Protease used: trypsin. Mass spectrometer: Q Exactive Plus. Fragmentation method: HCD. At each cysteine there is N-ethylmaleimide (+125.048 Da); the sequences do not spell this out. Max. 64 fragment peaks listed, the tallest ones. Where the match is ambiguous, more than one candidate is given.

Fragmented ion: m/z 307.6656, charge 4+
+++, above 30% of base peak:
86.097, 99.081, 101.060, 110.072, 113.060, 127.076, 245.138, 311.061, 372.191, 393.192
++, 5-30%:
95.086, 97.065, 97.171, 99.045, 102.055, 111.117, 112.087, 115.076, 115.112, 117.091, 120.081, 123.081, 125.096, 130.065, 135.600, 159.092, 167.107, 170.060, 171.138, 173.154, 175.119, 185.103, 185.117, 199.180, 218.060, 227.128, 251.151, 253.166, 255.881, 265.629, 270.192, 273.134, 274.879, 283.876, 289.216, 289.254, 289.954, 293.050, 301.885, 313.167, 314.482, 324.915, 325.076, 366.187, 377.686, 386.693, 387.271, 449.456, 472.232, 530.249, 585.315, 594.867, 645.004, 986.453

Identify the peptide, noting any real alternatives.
{"LRWELHSMR": "99%"}

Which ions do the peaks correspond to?
m/z 175.12: y1
m/z 393.19: y3
m/z 530.25: y4
m/z 265.63: y4 2+
m/z 386.69: y6 2+
m/z 372.19: y8 3+
m/z 270.19: b2
m/z 135.60: b2 2+
m/z 585.32: b4
m/z 313.17: y5-H2O 2+
m/z 377.69: y6-H2O 2+
m/z 253.17: b2-NH3
m/z 472.23: int RWE
m/z 86.10: L/I immonium
m/z 102.06: E immonium
m/z 110.07: H immonium
m/z 112.09: R-NH3 immonium
m/z 159.09: W immonium

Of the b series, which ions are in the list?
b2 and b4.

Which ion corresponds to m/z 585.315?
You are looking at b4 at m/z 585.315, which corresponds to the first 4 residues (LRWE), charge 1+.